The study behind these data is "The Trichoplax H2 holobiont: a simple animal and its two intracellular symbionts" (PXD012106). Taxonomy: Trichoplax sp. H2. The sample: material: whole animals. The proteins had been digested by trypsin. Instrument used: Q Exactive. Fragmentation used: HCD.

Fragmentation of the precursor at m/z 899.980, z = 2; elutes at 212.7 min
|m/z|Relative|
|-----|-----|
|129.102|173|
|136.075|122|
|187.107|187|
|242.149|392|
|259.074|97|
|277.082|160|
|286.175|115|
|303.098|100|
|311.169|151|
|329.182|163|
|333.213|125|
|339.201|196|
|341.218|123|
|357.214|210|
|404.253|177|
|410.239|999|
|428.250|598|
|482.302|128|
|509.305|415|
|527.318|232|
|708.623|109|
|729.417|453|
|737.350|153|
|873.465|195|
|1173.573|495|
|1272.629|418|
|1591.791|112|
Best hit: SVVAAVVGENGSPIDASVK
Confidence: 99%
Mods: none
Explained intensity: 81%
Bond coverage: 10 of 18
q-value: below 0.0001
Peaks accounted for: 129.102 = y1-H2O+; 187.107 = b2+; 242.149 = int. VAA; 286.175 = b3+; 333.213 = y3+; 339.201 = b4-H2O+; 341.218 = int. VVAA; 357.214 = b4+; 404.253 = y4+; 410.239 = b5-H2O+; 428.250 = b5+; 509.305 = b6-H2O+; 527.318 = b6+; 729.417 = y7+; 873.465 = y9+; 1173.573 = y12+; 1272.629 = y13+